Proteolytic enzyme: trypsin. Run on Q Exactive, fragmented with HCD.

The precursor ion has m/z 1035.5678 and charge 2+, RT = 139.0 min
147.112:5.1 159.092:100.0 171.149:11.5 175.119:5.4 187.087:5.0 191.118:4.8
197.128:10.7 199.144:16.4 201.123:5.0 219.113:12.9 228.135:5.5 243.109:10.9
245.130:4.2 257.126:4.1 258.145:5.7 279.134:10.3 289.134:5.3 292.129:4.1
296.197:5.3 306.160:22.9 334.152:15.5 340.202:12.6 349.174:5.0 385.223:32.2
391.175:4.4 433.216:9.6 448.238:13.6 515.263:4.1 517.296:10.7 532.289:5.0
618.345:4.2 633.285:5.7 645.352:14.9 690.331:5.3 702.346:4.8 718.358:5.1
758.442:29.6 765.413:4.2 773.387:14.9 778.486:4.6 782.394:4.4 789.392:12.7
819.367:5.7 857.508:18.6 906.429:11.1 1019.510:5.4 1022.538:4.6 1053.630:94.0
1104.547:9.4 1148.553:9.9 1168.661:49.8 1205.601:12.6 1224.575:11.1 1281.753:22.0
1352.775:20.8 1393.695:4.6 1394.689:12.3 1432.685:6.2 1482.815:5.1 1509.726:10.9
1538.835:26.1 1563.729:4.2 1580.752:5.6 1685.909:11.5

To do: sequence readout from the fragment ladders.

Since the precursor at m/z 1035.5678 has charge 2+, its neutral mass is 2069.121 Da.

y ladder from the C-terminus, baseline water + proton = 19.018:
y1 147.112: +128.094 = K
y(n) 517.296: +370.184 = a gap, left open
y(n) 645.352: +128.056 = Q
y(n) 758.442: +113.090 = L/I
y(n) 857.508: +99.066 = V
y(n) 1053.630: +196.122 = a gap consistent with P + V
y(n) 1168.661: +115.031 = D
y(n) 1281.753: +113.092 = L/I
y(n) 1352.775: +71.022 = A
y(n) 1538.835: +186.060 = a gap consistent with W, or A + D, or E + G
y(n) 1685.909: +147.074 = F
Step from the final y ion to the whole peptide (MH+): 384.22 = a gap, left open

b ions in order from the N-terminus, measured from a proton (1.007):
b2 199.144: +198.137 = tentatively V + V
b3 385.223: +186.079 = W
b4 532.289: +147.066 = F
b(n) 718.358: +186.069 = a gap consistent with W, or A + D, or E + G
b(n) 789.392: +71.034 = A

Partial sequence: [198.137 Da]WF[186.069 Da]ALD[196.122 Da]VLQ[370.184 Da]K. Any L could be I.

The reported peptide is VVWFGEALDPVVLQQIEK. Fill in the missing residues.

198.137: VV, 198.137 by calculation
186.069: GE, 186.064 by calculation
196.122: PV, 196.121 by calculation
370.184: QIE, 370.185 by calculation
The peptide's calculated mass is 2069.120 Da.

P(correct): 99%
Annotated peaks: [(147.112, "y1+"), (517.296, "y4+"), (645.352, "y5+"), (758.442, "y6+"), (857.508, "y7+"), (1053.630, "y9+"), (1168.661, "y10+"), (1281.753, "y11+"), (1352.775, "y12+"), (1538.835, "y14+"), (1685.909, "y15+"), (199.144, "b2+"), (385.223, "b3+"), (532.289, "b4+"), (718.358, "b6+"), (789.392, "b7+"), (258.145, "y2-H2O+"), (171.149, "a2+"), (197.128, "PV internal"), (257.126, "QQ internal"), (296.197, "PVV internal"), (306.160, "WF-CO internal"), (334.152, "WF internal"), (391.175, "WFG internal"), (159.092, "immonium W")]